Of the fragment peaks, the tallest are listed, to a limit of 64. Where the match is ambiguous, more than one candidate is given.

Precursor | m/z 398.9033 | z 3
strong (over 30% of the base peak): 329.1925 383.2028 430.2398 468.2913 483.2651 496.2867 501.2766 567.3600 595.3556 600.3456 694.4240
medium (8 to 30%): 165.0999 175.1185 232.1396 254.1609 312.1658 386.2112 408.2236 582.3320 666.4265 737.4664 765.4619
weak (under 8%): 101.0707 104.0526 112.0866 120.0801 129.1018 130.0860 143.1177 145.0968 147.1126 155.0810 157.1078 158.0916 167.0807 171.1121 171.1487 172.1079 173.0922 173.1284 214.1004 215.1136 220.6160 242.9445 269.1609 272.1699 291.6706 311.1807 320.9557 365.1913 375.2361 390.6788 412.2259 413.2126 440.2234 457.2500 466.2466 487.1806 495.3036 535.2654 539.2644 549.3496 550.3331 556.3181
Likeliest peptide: RPEIVVATPGR
Match probability: 99%
Intensity explained: 87% | Bond coverage: 9 of 10 | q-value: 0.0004 | Observed mass: 1193.688 Da | Order taken from the database: R1-P2
Peak labels: 175.12: y1, 232.14: y2, 329.19: y3, 165.10: y3++, 430.24: y4, 501.28: y5, 600.35: y6, 254.16: b2, 383.20: b3, 496.29: b4, 595.36: b5, 694.42: b6, 765.46: b7, 157.11: y1-H2O, 158.09: y1-NH3, 215.11: y2-NH3, 311.18: y3-H2O, 312.17: y3-NH3, 412.23: y4-H2O, 413.21: y4-NH3, 483.27: y5-H2O, 582.33: y6-H2O, 291.67: y6-H2O++, 365.19: b3-H2O, 468.29: a4, 567.36: a5, 666.43: a6, 737.47: a7, 143.12: internal VA-CO, 145.10: internal AT-CO, 155.08: internal PG, 171.11: internal VA, 173.09: internal AT, 112.09: imm. R-NH3

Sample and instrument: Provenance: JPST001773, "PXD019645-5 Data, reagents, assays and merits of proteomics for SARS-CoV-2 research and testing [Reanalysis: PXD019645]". Protein digestion was performed with trypsin. Note that the instrument was Orbitrap Fusion Lumos.